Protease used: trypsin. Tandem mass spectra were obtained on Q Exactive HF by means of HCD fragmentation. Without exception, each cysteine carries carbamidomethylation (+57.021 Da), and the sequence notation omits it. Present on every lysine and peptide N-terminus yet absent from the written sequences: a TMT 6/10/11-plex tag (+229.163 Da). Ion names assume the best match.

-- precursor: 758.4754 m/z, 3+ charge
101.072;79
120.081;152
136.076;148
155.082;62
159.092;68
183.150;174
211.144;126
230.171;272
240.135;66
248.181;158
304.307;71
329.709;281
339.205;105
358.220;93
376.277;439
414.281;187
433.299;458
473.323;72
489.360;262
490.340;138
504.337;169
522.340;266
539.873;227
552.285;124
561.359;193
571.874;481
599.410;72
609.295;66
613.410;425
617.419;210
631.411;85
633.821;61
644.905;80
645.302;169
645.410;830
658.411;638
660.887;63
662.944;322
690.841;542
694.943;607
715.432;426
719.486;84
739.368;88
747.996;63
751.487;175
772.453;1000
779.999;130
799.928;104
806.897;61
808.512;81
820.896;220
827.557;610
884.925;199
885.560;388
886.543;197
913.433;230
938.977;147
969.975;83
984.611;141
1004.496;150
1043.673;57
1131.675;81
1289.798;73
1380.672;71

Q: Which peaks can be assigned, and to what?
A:
  376.277 y(1)
  433.299 y(2)
  504.337 y(3)
  561.359 y(4)
  658.411 y(5)
  329.709 y(5) 2+
  715.432 y(6)
  358.220 y(6) 2+
  772.453 y(7)
  984.611 y(9)
  1131.675 y(10)
  1043.673 b(5)
  522.340 b(5) 2+
  571.874 b(6) 2+
  645.410 b(7) 2+
  694.943 b(8) 2+
  751.487 b(9) 2+
  779.999 b(10) 2+
  808.512 b(11) 2+
  155.082 int GP
  183.150 int PL-CO
  211.144 int PL
  120.081 imm F
  230.171 tag ion

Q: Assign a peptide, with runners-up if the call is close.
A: M[Oxidation]KPLVVFVLGGPGAGK (confidence 0.99)

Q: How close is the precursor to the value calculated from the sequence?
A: Calculated m/z 758.4723 implies an error of +4.1 ppm.

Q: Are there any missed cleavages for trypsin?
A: No.

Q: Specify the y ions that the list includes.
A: y1, y2, y3, y4, y5, y6, y7, y9 and y10.

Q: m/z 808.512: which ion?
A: The signal at m/z 808.512 is annotated b(11) 2+: the first 11 residues (MKPLVVFVLGG), charge 2+.